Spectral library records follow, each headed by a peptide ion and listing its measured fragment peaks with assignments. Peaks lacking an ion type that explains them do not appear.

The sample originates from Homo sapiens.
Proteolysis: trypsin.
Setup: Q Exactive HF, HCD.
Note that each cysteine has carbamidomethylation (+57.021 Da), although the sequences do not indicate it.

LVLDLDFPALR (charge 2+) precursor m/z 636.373
120.081	21.3 [immonium F]
175.119	16.1 [y(1)]
185.165	100.0 [a(2)]
201.123	13.2 [LD-CO internal]
213.160	56.3 [b(2)]
229.118	14.6 [LD internal]
328.186	4.2 [VLD internal]
342.202	3.6 [LDL internal]
344.146	2.9 [DLD internal]
439.266	8.8 [y(4)-NH3]
441.271	5.1 [b(4)]
456.293	28.2 [y(4)]
457.230	3.8 [LDLD internal]
536.340	2.9 [b(5)-H2O]
603.362	79.9 [y(5)]
718.388	33.6 [y(6)]
831.472	31.9 [y(7)]
946.499	55.2 [y(8)]
1059.583	63.3 [y(9)]
1158.657	3.3 [y(10)]
How sure: almost certain, 99%